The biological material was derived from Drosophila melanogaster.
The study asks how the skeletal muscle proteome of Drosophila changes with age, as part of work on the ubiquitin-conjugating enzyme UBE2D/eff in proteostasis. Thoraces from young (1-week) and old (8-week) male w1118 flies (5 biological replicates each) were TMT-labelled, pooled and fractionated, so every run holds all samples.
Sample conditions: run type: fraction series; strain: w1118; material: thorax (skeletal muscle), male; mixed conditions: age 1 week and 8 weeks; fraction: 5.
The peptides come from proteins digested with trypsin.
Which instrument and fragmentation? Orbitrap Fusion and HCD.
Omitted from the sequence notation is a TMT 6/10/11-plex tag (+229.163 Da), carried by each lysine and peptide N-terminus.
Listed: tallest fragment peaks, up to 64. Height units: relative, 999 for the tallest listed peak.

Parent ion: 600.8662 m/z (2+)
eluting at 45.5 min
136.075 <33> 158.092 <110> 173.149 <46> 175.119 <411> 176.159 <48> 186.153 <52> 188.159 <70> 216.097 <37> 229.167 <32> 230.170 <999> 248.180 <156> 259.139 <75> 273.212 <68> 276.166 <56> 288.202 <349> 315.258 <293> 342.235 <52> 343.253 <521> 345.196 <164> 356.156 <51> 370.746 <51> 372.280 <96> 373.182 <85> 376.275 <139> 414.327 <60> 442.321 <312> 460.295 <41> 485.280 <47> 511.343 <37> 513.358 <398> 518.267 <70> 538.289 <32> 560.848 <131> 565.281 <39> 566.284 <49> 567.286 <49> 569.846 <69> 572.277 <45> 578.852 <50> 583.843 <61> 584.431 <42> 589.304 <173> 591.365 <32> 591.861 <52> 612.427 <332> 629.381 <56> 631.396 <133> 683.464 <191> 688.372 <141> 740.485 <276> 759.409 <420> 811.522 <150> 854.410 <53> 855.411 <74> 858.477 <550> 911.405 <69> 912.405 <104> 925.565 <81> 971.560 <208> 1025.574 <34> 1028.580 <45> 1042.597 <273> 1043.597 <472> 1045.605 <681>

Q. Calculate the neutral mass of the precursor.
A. 1199.718 Da; that is (m/z − 1.00728) times 2.

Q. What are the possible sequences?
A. LVAVAGANTR - almost certain

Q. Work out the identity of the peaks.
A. 158.092 is y1-NH3 | 175.119 is y1 | 216.097 is int(NT) | 230.170 is intact tag | 259.139 is y2-NH3 | 276.166 is y2 | 315.258 is a1 | 343.253 is b1 | 373.182 is y3-NH3 | 414.327 is a2 | 442.321 is b2 | 513.358 is b3 | 518.267 is y5 | 572.277 is y6-NH3 | 584.431 is a4 | 589.304 is y6 | 591.861 is p-H2O^2 | 612.427 is b4 | 683.464 is b5 | 688.372 is y7 | 740.485 is b6 | 759.409 is y8 | 811.522 is b7 | 858.477 is y9 | 925.565 is b8

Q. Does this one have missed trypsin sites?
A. No missed sites.

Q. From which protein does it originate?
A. trypsin (Q29QE7), residues 92 to 101 (not unique: other genes encoding it, 1).

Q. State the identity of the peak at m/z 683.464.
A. It is b5 at m/z 683.464: the first 5 residues (LVAVA), charge 1+.

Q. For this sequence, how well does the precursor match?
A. Calculation gives m/z 600.8667, hence an error of -0.9 ppm.